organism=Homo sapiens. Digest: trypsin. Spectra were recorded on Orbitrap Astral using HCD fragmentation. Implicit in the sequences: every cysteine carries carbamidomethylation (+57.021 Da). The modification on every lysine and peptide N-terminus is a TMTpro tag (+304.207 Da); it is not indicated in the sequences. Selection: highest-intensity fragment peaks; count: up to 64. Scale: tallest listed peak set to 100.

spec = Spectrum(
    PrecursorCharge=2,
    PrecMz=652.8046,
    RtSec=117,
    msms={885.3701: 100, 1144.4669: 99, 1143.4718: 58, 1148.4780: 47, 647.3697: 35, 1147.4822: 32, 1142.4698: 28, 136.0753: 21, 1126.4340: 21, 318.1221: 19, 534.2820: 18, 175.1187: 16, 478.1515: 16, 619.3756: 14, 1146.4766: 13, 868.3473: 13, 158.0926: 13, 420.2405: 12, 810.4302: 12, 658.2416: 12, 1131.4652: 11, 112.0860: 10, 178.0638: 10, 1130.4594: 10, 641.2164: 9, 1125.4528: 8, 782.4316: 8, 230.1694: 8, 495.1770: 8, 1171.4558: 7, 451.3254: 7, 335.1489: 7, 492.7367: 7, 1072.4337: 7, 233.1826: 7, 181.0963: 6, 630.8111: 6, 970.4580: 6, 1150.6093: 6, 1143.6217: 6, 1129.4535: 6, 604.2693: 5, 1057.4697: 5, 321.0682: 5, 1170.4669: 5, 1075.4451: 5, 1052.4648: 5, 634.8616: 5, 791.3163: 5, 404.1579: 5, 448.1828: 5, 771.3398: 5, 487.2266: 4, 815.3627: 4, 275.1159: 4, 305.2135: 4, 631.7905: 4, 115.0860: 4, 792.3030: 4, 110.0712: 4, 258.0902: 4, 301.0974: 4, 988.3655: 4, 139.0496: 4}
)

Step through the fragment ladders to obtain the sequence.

The neutral mass is 1303.595 Da for the 2+ precursor at m/z 652.8046.

y ions: C-terminus first, starting mass water plus a proton (19.018):
y1 175.1187: +156.1009 = R
y2 335.1489: +160.0302 = C(+57.02)
y3 495.1770: +160.0281 = C(+57.02)
y4 658.2416: +163.0646 = Y
y6 885.3701: +227.1285 = perhaps A + R, or L/I + N, or Q + V (order unknown)
Interval from the last y ion to the full peptide (MH+): 419.23 = D with the terminal +304.21

b ladder, read from the N-terminal end, beginning with a proton (1.007):
b1 420.2405: +419.2332 = D with the terminal +304.21
b2 534.2820: +114.0415 = N
b3 647.3697: +113.0877 = L/I
b4 810.4302: +163.0605 = Y
b5 970.4580: +160.0278 = C(+57.02)
From the final b ion to the full peptide (MH+, water subtracted): 316.13 = perhaps C(+57.02) + R (order unknown)

Matched peptide: DNLYCCR. Calculated mass: 1303.597 Da. Telling L from I takes more than these masses.

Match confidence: very strong, 99%
Fragment assignments: 112.0860 [Imm-R-NH3], 136.0753 [Imm-Y], 158.0926 [y1-NH3], 175.1187 [y1], 305.2135 [intact tag], 318.1221 [y2-NH3], 335.1489 [y2], 420.2405 [b1], 478.1515 [y3-NH3], 495.1770 [y3], 534.2820 [b2], 619.3756 [a3], 641.2164 [y4-NH3], 647.3697 [b3], 658.2416 [y4], 782.4316 [a4], 810.4302 [b4], 868.3473 [y6-NH3], 885.3701 [y6], 970.4580 [b5]